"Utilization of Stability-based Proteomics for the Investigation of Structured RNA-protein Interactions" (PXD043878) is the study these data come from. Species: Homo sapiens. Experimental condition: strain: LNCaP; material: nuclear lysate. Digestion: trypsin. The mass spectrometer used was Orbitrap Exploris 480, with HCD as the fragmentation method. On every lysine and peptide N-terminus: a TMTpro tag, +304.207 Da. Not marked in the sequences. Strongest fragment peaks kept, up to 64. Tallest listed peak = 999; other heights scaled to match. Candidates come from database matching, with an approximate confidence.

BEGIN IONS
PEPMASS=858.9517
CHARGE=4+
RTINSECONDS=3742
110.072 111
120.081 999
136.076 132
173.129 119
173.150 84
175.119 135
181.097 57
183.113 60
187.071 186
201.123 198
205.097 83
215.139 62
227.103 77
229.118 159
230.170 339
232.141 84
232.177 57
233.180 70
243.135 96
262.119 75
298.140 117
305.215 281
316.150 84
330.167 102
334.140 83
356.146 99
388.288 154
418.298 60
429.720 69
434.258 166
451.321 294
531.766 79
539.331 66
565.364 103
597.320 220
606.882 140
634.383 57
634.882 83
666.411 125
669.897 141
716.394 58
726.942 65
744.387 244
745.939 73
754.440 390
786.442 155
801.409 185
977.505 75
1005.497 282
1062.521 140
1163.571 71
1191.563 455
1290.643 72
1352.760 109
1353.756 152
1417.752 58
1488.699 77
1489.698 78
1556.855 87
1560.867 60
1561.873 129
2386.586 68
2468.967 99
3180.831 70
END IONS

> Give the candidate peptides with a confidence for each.
EYFGGFGEVESIELPM[Oxidation]DNKTNK
Confidence in the match: 0.99

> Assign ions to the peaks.
ion	m/z
F immonium	120.081
Y immonium	136.076
internal-SI-CO	173.129
internal-SI-H2O	183.113
internal-GE	187.071
internal-SI	201.123
internal-FG	205.097
internal-IE-CO	215.139
internal-EV	229.118
internal-IE	243.135
internal-FGG	262.119
internal-VES-H2O	298.140
tag ion	305.215
internal-VES	316.150
internal-ESI	330.167
internal-FGE	334.140
b(1)	434.258
y(1)	451.321
y(2)	565.364
b(2)	597.320
y(5)++	606.882
y(3)	666.411
a(3)	716.394
b(3)	744.387
y(8)-CH4SO++	754.440
y(8)++	786.442
b(4)	801.409
a(6)	977.505
b(6)	1005.497
b(7)	1062.521
a(8)	1163.571
b(8)	1191.563
b(9)	1290.643
b(11)-H2O	1488.699
b(11)-H2O isotope	1489.698

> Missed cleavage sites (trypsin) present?
Cleavage did not occur after K19; the total is 1.

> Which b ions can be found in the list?
b1, b2, b3, b4, b6, b7, b8 and b9.